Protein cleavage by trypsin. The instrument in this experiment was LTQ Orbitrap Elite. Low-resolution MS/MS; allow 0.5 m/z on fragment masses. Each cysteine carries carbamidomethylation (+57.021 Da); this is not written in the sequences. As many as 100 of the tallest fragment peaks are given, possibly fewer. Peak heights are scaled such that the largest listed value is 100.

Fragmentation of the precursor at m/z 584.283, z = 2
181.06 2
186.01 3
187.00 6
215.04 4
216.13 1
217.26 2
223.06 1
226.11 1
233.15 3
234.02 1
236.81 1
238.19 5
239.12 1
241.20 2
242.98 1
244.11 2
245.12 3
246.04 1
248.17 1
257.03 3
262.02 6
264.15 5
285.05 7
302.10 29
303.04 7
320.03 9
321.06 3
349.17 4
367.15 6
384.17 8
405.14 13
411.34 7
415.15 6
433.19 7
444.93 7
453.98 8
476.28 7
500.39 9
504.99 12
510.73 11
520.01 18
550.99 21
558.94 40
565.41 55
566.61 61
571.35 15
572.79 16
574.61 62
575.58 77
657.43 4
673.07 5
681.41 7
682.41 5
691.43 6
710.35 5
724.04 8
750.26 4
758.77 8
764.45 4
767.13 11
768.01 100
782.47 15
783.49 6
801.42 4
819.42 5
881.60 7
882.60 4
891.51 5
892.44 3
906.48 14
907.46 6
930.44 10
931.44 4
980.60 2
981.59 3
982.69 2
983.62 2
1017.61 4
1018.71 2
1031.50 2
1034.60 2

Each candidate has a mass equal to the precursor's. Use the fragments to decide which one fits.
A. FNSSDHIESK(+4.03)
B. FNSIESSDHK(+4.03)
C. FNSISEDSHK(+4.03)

Answer: A
b and y ions with a match: 12 for A, 7 for B and 7 for C.

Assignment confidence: 0.99
What each peak is:
ion	m/z
y2+	238.19
b2-NH3+	245.12
b2+	262.02
y3+	367.15
y8++	453.98
y9++	510.73
b5+	550.99
prec-H2O++	575.58
y7+	819.42
y8+	906.48
y8+ iso1	907.46
b8+	930.44
b8+ iso1	931.44
b9+	1017.61
b9+ iso1	1018.71